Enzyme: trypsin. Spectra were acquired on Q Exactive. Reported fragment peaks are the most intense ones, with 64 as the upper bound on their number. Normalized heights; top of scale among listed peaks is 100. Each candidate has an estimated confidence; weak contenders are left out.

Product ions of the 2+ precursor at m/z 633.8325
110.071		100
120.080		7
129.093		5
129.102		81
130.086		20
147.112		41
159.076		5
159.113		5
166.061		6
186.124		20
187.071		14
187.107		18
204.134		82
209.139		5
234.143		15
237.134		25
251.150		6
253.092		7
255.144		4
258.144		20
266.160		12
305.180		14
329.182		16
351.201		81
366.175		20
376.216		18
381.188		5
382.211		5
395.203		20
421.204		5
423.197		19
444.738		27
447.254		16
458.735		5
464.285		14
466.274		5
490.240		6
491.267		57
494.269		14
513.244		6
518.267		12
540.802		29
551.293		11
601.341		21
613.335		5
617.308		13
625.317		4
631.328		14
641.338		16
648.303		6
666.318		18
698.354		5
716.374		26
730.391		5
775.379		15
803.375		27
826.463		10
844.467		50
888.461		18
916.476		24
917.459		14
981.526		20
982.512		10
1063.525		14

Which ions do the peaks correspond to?
y(1) 147.112
y(2) 204.134
y(3) 351.201
y(4) 464.285
y(5) 601.341
y(6) 716.374
y(7) 844.467
y(8) 981.526
y(8)^2 491.267
y(9)^2 540.802
b(2) 187.071
b(4) 423.197
b(5) 551.293
b(6) 666.318
b(7) 803.375
b(8)^2 458.735
b(9) 1063.525
y(1)-H2O 129.102
y(1)-NH3 130.086
y(2)-H2O 186.124
y(2)-NH3 187.107
y(4)-NH3 447.254
y(6)-H2O 698.354
y(7)-H2O 826.463
b(6)-H2O 648.303
a(2) 159.076
a(3) 258.144
a(4) 395.203
a(7) 775.379
precursor-NH3^2 625.317
VH-CO internal 209.139
VH internal 237.134
HI internal 251.150
DH internal 253.092
HK internal 266.160
DHI internal 366.175
HKD internal 381.188
KDHI internal 494.269
DHIF internal 513.244
H immonium 110.071
F immonium 120.080

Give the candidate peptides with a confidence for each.
* ADVHKDHIFGK [0.99]

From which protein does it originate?
RP-L5e (MEDL_49987, A0A8S3U208), residues 94 to 104.

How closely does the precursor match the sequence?
Since the calculated m/z is 633.8331, the error works out to -1.0 ppm.